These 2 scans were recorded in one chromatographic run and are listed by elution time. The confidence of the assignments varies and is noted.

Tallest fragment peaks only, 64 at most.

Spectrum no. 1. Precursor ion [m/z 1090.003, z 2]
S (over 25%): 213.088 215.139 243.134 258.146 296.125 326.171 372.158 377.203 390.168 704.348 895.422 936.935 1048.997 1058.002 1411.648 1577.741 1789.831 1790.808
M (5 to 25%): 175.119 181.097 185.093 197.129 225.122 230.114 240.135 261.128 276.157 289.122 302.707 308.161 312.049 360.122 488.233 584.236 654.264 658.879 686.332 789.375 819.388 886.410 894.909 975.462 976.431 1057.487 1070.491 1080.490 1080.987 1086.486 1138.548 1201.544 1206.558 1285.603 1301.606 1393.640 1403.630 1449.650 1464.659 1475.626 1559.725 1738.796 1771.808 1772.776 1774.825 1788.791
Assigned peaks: none made
Rank 1: unknown
Neutral mass: 2177.991 Da

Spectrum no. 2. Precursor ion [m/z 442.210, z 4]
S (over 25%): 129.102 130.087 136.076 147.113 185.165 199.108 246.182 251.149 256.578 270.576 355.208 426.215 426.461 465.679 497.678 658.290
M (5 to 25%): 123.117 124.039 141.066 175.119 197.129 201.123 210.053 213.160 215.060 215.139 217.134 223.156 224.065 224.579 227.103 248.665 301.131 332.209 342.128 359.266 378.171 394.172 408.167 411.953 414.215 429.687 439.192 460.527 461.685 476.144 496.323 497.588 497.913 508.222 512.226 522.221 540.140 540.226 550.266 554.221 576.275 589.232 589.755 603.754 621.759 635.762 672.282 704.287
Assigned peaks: 147.113 [y1 +K], 246.182 [y2 +V], 359.266 [y3 +L], 496.323 [y4 +H], 248.665 [y4^2+], 497.588 [y12^3+], 540.140 [b5], 704.287 [b12^2+], 129.102 [y1-H2O], 130.087 [y1-NH3], 141.066 [b2-CH4SO], 476.144 [b5-CH4SO], 589.232 [b6-CH4SO], 342.128 [internal PED], 414.215 [internal LYH], 136.076 [imm. Y]
Rank 1: GM(ox)APELPEDLYHLVK + a calcium ion in place of two protons (+37.947 Da) (site open) (prob. 25%); alternatively GMAP(ox)ELPEDLYHLVK and a calcium ion in place of two protons (+37.947 Da), position not fixed by the fragments (prob. 10%)
The site of the modification is ambiguous.
Neutral mass: 1764.811 Da

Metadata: Species in the dataset: Caenorhabditis elegans and Homo sapiens. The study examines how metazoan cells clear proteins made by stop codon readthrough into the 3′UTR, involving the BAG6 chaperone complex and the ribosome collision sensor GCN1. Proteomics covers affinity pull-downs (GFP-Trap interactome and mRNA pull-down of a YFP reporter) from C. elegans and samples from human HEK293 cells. Worm lysates were used for GFP-Trap or UV-crosslinked biotinylated-probe mRNA pull-down. Bound proteins were digested on-bead with the iST kit (trypsin) and measured label-free on a Q Exactive HF. The protease used was trypsin. Spectra were recorded on Q Exactive HF using HCD fragmentation.